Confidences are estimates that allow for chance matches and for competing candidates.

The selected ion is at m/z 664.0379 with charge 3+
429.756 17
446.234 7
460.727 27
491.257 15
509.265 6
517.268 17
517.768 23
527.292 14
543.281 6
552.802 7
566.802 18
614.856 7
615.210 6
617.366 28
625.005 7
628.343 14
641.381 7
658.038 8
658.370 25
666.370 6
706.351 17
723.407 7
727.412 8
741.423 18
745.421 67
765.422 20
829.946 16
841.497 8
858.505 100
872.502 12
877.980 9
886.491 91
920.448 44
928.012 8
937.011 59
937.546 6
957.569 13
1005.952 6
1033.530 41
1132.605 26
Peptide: KSFQNTVDLVIQRELTV
Chance of being right: 99%
PTMs: none; Formula: C88H148N24O28; Calculated mass: 1989.0895 Da; Mass error: +1.2 ppm; Share of listed intensity explained: 81%; Cleavages seen: 11 of 16; Protein: Leucine-rich repeat-containing protein 7 (Lrrc7, Q80TE7); Protein positions: 1474-1490; Protein's organism: Mus musculus
Fragment ions: {"858.505": "y7", "886.491": "b15^2+", "745.421": "y6", "937.011": "b16^2+", "920.448": "b8", "1033.530": "b9", "617.366": "y5", "460.727": "b8^2+", "1132.605": "b10", "765.422": "b13^2+", "741.423": "y13-18^2+", "566.802": "b10^2+", "706.351": "b6", "517.268": "b9^2+", "429.756": "y7^2+", "829.946": "b14^2+", "491.257": "b4", "527.292": "internal IQRE", "957.569": "y8", "877.980": "b15-17^2+", "658.038": "precursor-18^3+", "928.012": "b16-18^2+", "727.412": "y6-18"}

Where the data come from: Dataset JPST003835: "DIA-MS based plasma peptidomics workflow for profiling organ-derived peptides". Biological source: Mus musculus. Conditions of this sample: material: hippocampus; extract: endogenous peptide extract. No protease digestion was performed before the peptides were measured. The instrument in this experiment was timsTOF HT.